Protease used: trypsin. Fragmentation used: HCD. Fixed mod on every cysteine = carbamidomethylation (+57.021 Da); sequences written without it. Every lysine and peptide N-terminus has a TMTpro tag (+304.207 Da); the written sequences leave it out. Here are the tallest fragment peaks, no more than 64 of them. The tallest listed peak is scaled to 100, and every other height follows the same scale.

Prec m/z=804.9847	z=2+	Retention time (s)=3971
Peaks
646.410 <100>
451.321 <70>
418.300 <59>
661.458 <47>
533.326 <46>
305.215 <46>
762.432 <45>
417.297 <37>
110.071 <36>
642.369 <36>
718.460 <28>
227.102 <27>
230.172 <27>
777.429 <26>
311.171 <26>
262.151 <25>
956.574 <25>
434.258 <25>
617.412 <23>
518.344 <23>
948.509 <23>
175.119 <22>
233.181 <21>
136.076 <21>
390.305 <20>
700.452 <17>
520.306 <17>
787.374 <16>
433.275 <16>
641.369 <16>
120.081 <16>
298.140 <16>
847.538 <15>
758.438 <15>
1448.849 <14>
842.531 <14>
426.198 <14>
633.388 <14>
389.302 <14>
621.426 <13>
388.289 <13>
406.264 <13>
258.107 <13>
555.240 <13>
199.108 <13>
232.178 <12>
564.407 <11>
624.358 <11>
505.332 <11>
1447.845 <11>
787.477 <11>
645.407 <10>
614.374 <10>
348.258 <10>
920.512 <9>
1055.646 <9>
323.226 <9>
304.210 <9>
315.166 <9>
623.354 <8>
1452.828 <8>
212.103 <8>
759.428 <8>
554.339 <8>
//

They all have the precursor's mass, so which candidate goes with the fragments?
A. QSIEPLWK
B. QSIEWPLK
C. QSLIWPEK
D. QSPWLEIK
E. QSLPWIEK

Candidate B: QSIEWPLK. The counts of b and y ions that match are 6 for A, 9 for B, 4 for C, 4 for D and 4 for E.

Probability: 99%
Marked peaks: 305.22 whole tag | 433.28 b1 | 451.32 y1 | 520.31 b2 | 564.41 y2 | 633.39 b3 | 661.46 y3 | 762.43 b4 | 847.54 y4 | 920.51 a5 | 948.51 b5